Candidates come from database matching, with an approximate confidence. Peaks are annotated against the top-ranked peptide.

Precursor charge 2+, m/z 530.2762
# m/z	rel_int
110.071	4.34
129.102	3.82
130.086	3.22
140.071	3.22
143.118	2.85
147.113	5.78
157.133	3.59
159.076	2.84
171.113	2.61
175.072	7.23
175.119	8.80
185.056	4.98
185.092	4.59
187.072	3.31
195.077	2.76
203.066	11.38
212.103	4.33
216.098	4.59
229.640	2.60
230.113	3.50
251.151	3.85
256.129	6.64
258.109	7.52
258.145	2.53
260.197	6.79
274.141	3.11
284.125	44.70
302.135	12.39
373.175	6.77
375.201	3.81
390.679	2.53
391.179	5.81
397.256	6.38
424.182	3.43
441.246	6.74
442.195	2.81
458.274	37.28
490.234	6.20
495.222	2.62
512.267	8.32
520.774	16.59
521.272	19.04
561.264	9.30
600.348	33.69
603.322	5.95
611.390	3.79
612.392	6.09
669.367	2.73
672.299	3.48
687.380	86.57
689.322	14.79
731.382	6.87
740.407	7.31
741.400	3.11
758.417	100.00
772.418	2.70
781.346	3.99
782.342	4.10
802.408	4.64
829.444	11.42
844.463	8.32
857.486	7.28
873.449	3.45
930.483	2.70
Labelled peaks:
143.118 int(VA-CO)
159.076 int(AS)
171.113 int(VA)
175.072 a2+
175.119 y1+
185.056 b2-H2O+
203.066 b2+
212.103 int(ASA-H2O)
230.113 int(ASA)
258.145 int(SVA)
274.141 a3+
284.125 b3-H2O+
302.135 b3+
373.175 b4+
441.246 y4-NH3+
442.195 b5-H2O+
458.274 y4+
521.272 precursor-H2O++
600.348 y6+
669.367 y7-H2O+
687.380 y7+
740.407 y8-H2O+
758.417 y8+
857.486 y9+
Best candidate: DSVASAAPVSR (99%)
Monoisotopic mass: 1058.5356 Da | Share of listed intensity explained: 66% | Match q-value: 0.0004 | Neutral mass: 1058.538 Da
Likely co-fragmented peptide: ADALQADAER (2+), giving b2+ 187.072, b3+ 258.109, y3+ 375.201, y5+ 561.264, y6+ 689.322, y7+ 802.408, y8+ 873.449

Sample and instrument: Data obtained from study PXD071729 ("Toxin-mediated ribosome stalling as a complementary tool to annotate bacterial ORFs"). The sample is from Mycobacterium tuberculosis H37Rv. Proteins were proteolysed with trypsin. Run on Orbitrap Eclipse.